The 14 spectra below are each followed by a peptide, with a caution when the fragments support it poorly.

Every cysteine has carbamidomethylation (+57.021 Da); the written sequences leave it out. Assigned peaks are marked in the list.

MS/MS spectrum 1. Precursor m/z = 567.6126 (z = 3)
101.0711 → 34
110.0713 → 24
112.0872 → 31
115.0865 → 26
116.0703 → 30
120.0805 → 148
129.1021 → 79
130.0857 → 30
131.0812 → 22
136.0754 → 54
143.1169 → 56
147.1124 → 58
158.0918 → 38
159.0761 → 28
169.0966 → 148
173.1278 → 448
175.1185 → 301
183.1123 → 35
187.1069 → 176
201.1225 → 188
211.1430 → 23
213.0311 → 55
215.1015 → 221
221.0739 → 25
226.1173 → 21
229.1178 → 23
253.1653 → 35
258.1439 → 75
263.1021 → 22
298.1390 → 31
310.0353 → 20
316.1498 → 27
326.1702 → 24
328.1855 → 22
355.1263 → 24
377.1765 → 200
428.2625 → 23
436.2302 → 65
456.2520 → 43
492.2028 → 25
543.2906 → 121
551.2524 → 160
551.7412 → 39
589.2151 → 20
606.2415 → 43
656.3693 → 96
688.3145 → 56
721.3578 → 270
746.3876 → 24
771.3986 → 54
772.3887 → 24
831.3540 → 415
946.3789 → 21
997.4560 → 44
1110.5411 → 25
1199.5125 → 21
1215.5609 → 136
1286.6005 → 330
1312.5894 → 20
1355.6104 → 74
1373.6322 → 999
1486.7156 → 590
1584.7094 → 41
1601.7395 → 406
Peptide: unassigned
Precursor neutral mass: 1699.816 Da

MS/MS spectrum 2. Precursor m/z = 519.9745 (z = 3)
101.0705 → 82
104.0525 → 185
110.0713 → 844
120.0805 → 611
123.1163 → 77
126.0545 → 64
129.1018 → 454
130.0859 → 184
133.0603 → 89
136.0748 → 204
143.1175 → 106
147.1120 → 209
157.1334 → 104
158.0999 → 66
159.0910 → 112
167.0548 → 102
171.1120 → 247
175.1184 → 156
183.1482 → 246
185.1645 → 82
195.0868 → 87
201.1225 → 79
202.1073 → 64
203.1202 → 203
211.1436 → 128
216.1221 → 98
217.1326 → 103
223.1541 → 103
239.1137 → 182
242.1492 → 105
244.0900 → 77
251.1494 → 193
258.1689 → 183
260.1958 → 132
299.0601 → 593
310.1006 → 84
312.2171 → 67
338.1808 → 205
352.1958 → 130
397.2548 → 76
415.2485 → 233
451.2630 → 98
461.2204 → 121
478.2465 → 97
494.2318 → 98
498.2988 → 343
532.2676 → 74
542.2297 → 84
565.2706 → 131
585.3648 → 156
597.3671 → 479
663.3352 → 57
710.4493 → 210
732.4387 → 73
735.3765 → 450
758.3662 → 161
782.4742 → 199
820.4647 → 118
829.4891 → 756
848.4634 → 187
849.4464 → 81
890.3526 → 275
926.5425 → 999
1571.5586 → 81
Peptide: not identified
Precursor neutral mass: 1556.902 Da

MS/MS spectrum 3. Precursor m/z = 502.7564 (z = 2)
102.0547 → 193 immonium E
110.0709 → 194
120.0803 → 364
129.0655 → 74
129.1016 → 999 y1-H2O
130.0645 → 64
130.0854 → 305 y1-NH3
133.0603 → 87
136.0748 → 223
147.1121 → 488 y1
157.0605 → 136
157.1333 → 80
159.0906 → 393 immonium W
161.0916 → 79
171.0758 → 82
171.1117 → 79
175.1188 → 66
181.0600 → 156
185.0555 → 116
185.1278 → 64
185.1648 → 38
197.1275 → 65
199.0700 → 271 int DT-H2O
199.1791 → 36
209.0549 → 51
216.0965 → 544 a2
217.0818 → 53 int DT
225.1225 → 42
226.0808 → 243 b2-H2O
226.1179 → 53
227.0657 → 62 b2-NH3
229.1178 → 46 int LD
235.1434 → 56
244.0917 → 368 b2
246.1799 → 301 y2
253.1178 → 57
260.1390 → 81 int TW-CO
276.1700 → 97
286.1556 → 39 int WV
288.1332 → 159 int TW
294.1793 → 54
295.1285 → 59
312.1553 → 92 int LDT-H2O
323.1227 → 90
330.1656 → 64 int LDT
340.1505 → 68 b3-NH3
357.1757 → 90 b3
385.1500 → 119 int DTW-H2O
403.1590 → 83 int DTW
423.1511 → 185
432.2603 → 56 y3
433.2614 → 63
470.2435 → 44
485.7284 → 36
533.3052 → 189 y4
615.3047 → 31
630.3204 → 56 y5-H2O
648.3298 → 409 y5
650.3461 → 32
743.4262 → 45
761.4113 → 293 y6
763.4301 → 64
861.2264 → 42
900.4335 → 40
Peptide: NELDTWVK
Assignment confidence: fairly confident, 95%
Mods: none | Theoretical neutral mass: 1003.4975 Da | Backbone bonds with an ion: 6 of 7 | Precursor neutral mass: 1003.498 Da

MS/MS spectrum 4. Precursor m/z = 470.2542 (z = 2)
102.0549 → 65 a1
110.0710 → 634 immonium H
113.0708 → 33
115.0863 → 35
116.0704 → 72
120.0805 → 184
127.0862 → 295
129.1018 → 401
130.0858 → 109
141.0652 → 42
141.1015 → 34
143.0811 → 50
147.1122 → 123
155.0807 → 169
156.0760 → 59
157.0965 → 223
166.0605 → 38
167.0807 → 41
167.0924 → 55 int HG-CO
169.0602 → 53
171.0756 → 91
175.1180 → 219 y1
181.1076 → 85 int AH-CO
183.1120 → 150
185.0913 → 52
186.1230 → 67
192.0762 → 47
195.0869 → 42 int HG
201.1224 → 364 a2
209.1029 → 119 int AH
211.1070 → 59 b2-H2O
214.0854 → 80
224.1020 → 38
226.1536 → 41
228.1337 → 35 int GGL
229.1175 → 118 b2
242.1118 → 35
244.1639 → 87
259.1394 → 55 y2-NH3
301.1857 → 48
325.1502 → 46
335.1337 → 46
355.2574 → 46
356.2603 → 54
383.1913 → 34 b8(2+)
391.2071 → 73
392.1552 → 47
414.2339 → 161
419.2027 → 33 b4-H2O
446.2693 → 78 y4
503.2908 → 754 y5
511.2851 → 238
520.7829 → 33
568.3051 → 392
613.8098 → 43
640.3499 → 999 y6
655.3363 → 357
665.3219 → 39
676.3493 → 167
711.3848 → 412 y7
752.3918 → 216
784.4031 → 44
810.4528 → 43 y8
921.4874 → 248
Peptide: EVAHGGLTR
Assignment confidence: fairly confident, 95%
Mods: none | Theoretical neutral mass: 938.4934 Da | Backbone bonds with an ion: 6 of 8 | Precursor neutral mass: 938.494 Da

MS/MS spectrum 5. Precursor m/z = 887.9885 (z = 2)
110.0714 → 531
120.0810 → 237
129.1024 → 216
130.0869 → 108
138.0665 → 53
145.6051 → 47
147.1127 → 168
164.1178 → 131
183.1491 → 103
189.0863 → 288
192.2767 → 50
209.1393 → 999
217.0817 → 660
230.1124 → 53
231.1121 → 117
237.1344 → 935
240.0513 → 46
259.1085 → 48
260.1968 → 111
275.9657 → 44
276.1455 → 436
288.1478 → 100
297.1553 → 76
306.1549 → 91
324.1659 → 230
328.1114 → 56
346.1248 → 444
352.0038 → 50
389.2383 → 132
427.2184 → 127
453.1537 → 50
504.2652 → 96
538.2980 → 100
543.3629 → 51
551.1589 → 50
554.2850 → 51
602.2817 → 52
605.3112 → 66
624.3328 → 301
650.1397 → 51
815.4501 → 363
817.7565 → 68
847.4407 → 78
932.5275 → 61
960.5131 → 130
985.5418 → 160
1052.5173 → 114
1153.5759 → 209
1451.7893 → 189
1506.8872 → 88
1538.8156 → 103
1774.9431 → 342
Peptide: no confident match
Precursor neutral mass: 1773.962 Da

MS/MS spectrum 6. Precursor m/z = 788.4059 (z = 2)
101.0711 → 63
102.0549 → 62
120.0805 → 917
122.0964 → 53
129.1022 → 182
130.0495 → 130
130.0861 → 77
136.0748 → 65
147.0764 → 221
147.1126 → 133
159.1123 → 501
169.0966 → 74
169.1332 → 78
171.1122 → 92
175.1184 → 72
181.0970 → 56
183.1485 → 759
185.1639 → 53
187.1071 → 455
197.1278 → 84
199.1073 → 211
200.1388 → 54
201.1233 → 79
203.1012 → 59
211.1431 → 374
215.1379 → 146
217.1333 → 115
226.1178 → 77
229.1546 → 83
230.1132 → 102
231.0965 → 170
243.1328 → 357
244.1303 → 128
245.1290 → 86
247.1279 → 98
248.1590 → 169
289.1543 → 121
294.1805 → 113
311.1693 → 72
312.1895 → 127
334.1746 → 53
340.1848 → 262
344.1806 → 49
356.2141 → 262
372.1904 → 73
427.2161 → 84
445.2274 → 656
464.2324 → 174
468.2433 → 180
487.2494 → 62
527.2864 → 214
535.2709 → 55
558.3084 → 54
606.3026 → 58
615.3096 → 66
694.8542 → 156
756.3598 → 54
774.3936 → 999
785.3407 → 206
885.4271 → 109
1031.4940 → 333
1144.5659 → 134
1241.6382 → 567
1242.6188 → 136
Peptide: unknown
Precursor neutral mass: 1574.797 Da

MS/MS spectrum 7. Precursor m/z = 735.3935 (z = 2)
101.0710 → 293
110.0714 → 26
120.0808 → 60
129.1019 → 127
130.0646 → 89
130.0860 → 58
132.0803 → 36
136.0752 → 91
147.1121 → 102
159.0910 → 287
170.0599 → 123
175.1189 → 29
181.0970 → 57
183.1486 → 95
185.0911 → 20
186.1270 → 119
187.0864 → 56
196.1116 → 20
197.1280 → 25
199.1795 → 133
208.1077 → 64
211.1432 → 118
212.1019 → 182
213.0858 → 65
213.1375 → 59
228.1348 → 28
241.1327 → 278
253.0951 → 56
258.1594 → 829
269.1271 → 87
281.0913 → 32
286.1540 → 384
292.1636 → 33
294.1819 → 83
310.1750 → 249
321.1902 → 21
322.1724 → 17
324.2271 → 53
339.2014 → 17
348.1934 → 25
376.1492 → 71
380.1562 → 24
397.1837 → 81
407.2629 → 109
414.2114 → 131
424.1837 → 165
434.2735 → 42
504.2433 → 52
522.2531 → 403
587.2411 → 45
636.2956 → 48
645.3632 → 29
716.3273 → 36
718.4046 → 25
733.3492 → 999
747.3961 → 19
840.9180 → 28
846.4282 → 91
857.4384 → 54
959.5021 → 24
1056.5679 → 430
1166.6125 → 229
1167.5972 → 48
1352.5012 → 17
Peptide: none found
Precursor neutral mass: 1468.772 Da

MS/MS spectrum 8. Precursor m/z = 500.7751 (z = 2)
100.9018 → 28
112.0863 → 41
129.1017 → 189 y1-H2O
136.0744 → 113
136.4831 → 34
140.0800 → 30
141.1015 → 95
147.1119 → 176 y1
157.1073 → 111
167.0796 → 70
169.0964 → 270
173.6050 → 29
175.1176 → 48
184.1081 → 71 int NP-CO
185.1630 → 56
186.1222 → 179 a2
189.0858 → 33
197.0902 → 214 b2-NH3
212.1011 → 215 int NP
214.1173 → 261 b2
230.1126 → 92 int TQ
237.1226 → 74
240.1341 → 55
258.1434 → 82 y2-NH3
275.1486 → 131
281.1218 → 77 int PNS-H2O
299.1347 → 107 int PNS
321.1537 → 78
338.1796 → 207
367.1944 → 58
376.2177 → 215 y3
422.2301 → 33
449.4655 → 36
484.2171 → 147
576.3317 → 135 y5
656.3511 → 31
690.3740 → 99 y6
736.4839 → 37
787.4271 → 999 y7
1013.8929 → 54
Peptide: VNPNSITQK
Assignment confidence: fairly confident, 90%
Mods: none | Theoretical neutral mass: 999.5349 Da | Backbone bonds with an ion: 5 of 8 | Precursor neutral mass: 999.536 Da

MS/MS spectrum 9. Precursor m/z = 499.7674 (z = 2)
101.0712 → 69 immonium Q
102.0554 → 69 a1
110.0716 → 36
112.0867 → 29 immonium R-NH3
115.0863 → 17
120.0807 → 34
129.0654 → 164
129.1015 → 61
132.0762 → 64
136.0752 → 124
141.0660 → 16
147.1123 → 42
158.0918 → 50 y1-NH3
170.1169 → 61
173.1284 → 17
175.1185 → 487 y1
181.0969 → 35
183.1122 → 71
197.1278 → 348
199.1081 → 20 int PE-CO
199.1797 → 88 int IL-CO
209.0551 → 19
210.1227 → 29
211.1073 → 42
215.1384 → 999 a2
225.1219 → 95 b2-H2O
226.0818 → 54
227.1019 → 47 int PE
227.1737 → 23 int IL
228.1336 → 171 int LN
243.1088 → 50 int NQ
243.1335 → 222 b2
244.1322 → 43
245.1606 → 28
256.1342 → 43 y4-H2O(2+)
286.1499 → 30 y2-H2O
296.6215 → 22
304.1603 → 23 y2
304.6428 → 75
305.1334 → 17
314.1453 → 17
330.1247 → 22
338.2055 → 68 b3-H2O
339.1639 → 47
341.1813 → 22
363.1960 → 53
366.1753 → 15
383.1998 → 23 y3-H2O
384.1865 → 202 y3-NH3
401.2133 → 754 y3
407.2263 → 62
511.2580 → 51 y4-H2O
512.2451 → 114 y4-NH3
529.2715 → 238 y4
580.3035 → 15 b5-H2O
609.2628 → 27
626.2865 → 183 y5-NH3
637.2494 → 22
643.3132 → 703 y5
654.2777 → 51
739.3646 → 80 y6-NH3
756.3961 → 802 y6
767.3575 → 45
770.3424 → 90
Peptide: EILNQPER
Assignment confidence: confident, 98%
Mods: none | Theoretical neutral mass: 997.5193 Da | Backbone bonds with an ion: 6 of 7 | Precursor neutral mass: 997.520 Da

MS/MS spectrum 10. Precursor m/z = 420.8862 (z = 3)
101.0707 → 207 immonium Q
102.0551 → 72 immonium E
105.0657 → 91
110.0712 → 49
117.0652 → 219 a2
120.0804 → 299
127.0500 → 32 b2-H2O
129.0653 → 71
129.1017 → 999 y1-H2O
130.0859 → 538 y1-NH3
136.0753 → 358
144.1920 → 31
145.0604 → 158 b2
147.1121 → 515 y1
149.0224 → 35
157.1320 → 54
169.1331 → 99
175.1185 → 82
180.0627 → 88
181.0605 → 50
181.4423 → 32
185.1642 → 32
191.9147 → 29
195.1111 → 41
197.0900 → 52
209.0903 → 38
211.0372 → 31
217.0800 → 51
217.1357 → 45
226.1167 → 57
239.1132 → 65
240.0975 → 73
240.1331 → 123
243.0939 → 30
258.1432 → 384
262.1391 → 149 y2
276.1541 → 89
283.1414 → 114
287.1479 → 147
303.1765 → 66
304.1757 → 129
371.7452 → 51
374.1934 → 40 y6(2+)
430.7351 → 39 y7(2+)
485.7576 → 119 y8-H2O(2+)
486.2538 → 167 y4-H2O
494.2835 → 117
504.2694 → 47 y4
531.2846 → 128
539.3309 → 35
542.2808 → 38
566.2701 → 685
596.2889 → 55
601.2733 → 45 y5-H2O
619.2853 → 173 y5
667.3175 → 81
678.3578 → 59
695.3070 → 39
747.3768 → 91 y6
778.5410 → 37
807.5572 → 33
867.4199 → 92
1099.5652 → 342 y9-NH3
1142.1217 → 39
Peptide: GSQQLKDELDK
Assignment confidence: confident, 98%
Mods: none | Theoretical neutral mass: 1259.6357 Da | Backbone bonds with an ion: 7 of 10 | Precursor neutral mass: 1259.637 Da

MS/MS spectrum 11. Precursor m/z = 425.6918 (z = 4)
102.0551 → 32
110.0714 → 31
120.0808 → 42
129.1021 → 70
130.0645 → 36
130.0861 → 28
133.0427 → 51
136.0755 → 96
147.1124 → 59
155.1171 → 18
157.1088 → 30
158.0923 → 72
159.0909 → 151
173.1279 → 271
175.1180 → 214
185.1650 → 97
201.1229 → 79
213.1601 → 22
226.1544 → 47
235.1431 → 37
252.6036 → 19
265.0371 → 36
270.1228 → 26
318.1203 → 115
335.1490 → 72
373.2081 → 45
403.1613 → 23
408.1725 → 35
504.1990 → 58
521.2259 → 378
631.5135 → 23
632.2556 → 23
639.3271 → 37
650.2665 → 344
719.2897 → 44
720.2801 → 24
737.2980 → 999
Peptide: no peptide assigned
Precursor neutral mass: 1698.738 Da

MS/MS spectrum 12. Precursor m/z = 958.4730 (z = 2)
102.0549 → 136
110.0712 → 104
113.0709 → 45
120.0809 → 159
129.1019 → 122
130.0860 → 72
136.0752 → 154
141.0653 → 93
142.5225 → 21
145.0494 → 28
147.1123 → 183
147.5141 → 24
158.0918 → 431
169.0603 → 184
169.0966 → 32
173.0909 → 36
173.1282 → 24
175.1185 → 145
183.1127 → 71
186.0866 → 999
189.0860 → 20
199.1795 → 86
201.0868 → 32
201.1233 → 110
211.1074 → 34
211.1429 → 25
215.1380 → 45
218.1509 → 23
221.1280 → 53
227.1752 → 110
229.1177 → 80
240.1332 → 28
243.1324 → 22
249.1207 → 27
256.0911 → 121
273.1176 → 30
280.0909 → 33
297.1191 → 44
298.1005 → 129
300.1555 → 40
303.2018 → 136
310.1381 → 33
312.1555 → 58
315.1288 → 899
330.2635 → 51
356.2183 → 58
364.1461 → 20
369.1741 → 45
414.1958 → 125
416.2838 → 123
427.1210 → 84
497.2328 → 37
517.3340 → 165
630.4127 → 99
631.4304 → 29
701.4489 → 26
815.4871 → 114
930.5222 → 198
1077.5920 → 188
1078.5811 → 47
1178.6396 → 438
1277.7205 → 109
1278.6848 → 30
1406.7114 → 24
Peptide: none found
Precursor neutral mass: 1914.931 Da

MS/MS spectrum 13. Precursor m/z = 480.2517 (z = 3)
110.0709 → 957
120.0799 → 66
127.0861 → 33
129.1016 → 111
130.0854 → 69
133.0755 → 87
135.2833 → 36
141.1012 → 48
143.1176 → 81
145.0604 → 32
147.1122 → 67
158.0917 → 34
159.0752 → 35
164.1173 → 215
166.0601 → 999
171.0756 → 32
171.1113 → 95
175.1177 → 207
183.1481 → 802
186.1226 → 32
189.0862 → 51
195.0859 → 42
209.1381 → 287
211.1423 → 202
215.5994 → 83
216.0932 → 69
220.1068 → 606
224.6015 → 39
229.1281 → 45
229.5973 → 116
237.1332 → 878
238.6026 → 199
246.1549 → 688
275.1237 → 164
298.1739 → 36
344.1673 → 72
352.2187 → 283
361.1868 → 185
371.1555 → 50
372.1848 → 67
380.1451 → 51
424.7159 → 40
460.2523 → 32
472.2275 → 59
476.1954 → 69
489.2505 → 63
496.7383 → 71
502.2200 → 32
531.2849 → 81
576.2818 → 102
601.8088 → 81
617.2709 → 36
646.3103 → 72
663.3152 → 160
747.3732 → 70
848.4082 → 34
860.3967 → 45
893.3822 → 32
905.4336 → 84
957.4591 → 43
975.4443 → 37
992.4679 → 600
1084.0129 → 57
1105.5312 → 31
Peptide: unassigned
Precursor neutral mass: 1437.733 Da

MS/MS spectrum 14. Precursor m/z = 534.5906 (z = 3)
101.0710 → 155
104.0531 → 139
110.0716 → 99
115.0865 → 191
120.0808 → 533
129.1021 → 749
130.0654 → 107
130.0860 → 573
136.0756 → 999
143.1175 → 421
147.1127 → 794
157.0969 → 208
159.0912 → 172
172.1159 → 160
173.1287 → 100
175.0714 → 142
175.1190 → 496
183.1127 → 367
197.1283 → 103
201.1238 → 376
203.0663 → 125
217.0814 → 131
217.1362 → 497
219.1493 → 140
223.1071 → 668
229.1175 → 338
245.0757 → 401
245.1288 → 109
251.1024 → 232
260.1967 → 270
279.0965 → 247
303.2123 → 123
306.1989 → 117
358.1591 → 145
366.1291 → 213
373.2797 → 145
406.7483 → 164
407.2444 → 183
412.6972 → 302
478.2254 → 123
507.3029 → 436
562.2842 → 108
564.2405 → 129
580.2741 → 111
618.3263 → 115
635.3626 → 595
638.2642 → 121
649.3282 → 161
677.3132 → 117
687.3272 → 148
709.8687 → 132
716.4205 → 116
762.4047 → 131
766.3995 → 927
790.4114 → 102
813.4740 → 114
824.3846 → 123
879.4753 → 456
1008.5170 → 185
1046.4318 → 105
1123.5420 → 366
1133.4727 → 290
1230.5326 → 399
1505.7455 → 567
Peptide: unknown
Precursor neutral mass: 1600.750 Da

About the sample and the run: For digestion, trypsin was used. Instrument for these spectra: Q Exactive. Fragment peaks have been charge-reduced to 1+ wherever their charge could be determined.